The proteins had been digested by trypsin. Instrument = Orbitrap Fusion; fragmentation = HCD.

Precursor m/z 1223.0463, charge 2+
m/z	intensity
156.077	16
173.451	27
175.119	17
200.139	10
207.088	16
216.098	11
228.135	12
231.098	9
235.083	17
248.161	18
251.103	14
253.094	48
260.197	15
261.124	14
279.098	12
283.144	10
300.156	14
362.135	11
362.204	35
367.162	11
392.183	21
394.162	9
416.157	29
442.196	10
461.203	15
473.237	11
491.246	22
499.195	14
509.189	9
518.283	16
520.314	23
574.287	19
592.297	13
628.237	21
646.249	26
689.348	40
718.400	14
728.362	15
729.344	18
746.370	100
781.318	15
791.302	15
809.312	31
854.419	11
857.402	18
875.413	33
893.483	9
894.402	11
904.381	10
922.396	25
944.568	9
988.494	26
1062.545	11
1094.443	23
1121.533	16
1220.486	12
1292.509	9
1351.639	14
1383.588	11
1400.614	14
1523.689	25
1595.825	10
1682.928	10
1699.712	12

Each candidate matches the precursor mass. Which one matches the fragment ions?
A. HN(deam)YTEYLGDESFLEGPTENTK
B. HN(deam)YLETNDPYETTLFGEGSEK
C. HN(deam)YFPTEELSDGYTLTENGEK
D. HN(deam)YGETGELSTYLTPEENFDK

Candidate A.

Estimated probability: 98%
Assignments:
int(NT) 216.098
int(TE) 231.098
b2-H2O 235.083
y2 248.161
int(N(deam)Y-CO) 251.103
b2 253.094
int(N(deam)Y) 279.098
int(LEG) 300.156
y3 362.204
int(YTE) 394.162
b3 416.157
int(PTEN) 442.196
y4-H2O 473.237
y4 491.246
b4-H2O 499.195
int(N(deam)YTE) 509.189
y5-H2O 574.287
y5 592.297
b5-H2O 628.237
b5 646.249
y6 689.348
y7-H2O 728.362
y7-NH3 729.344
y7 746.370
a6 781.318
b6-H2O 791.302
b6 809.312
y8-H2O 857.402
y8 875.413
a7 894.402
b7-H2O 904.381
b7 922.396
y9 988.494
b9 1094.443
b11-H2O 1292.509
y12 1351.639
y14 1523.689
b14 1699.712